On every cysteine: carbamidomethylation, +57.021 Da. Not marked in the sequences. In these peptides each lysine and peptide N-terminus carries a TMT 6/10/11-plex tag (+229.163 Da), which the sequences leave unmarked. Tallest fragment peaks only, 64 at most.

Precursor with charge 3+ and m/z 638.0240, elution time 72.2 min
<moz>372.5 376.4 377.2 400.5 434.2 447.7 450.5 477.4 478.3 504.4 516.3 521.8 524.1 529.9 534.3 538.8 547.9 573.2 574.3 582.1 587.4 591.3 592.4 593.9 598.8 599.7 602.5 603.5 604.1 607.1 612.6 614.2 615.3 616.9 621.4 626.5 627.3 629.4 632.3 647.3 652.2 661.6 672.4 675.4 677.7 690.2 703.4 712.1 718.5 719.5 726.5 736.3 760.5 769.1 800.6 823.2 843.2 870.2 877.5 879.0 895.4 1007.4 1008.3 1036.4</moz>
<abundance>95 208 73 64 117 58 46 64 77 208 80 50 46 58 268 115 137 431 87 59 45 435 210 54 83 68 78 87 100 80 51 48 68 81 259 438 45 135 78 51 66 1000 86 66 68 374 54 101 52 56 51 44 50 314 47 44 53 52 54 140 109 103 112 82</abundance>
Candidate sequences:
- WTVDYLSQVGGTK [confident]
Precursor mass error: -0.3 ppm; Share of listed intensity explained: 46%; Bond coverage: 7 of 12; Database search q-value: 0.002; From protein: tRNA wybutosine-synthesizing protein 5 (Tyw5, A2RSX7); Measured neutral mass: 1911.050 Da
Marked peaks:
y1 +K: 376.4
y2 +T: 477.4
y3 +G: 534.3
y4 +G: 591.3
y5 +V: 690.2
b6: 1007.4
b6^2+: 504.4
b7^2+ +S: 547.9
b9^2+ +QV: 661.6
b12^2+ +GGT: 769.1
y3-18: 516.3
y5-18: 672.4
b7-18^2+: 538.8
y1 M+1: 377.2
y4 M+1: 592.4

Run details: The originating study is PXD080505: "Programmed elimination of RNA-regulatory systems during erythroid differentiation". Species in the dataset: Homo sapiens and Mus musculus. Conditions of this sample: material: sorted blood reticulocytes; method: TMT multiplexed, SPS-MS3 with FAIMS; fraction: BPRP fraction 04. Digestion: trypsin. Fragmentation was carried out by CID. Fragment tolerance: 0.5 m/z.